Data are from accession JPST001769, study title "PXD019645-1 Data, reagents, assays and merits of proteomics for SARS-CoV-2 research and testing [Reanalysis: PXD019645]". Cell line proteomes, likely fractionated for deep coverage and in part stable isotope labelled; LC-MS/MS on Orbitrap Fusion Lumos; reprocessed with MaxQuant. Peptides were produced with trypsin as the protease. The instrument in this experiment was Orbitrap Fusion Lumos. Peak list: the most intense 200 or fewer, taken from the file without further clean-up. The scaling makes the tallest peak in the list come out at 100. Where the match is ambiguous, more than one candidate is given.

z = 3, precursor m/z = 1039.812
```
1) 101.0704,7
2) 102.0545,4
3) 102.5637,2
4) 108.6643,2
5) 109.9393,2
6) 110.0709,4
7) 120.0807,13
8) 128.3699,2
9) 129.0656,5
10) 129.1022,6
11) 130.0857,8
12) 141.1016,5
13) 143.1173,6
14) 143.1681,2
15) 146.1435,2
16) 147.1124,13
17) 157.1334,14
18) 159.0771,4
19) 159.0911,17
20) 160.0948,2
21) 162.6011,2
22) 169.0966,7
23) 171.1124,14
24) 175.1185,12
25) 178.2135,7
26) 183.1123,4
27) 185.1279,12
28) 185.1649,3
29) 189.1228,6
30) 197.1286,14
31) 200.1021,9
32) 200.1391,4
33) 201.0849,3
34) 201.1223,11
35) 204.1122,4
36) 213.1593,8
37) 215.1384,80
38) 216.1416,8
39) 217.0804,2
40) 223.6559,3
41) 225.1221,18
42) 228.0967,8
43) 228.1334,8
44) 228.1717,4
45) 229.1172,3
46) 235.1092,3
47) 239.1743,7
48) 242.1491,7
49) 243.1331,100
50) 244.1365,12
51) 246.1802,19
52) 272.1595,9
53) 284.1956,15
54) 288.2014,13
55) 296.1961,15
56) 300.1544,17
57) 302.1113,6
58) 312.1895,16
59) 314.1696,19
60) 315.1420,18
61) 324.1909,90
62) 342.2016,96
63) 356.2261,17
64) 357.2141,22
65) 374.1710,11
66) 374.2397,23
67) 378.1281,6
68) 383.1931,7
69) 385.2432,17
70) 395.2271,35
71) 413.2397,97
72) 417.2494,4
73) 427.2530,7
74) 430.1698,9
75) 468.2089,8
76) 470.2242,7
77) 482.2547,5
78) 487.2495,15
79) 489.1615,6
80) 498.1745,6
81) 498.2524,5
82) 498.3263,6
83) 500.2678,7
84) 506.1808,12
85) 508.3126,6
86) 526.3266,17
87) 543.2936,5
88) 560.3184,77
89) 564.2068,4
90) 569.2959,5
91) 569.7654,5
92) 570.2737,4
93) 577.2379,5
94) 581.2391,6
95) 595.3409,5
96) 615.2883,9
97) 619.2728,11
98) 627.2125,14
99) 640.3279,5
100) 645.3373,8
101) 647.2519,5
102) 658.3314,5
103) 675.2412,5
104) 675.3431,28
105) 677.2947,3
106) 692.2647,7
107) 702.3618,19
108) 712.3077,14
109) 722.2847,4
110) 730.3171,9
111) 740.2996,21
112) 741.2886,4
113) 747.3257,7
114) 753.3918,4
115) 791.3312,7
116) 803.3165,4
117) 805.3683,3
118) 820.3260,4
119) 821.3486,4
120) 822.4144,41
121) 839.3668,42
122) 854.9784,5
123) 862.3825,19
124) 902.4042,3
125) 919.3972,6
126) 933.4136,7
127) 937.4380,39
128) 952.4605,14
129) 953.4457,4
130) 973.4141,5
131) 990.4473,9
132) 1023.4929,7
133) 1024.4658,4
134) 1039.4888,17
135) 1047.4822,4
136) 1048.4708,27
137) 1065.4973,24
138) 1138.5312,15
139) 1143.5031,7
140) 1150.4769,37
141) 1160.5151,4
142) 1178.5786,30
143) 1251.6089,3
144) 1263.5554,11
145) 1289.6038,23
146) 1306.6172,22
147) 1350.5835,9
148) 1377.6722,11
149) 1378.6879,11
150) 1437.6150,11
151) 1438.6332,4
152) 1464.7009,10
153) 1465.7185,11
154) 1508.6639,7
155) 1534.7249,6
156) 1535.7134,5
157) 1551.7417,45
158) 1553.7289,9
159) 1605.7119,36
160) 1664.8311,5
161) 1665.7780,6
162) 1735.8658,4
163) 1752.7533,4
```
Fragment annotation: 101.0704 Imm-Q, 102.0545 Imm-E, 110.0709 Imm-H, 120.0807 Imm-F, 175.1185 y1, 288.2014 y2, 314.1696 y5-H2O^2, 417.2494 y3, 498.1745 b5, 569.7654 b11^2, 627.2125 b6, 645.3373 y5, 702.3618 y6, 712.3077 a7, 722.2847 b7-H2O, 740.2996 b7, 821.3486 b8-H2O, 839.3668 b8, 862.3825 y7, 952.4605 b9, 973.4141 y8-NH3, 990.4473 y8, 1023.4929 b10, 1138.5312 b11, 1150.4769 y9, 1251.6089 b12, 1263.5554 y10, 1350.5835 y11, 1437.6150 y12, 1508.6639 y13, 1605.7119 y14, 1752.7533 y15
Rank 1: MGHGDEIVLADLNFPASSIC[+57.0215]QC[+57.0215]GPMEIR
Est. probability: 0.99
Elemental formula: C131H209N37O43S4 | Cleavages seen: 22 of 27 | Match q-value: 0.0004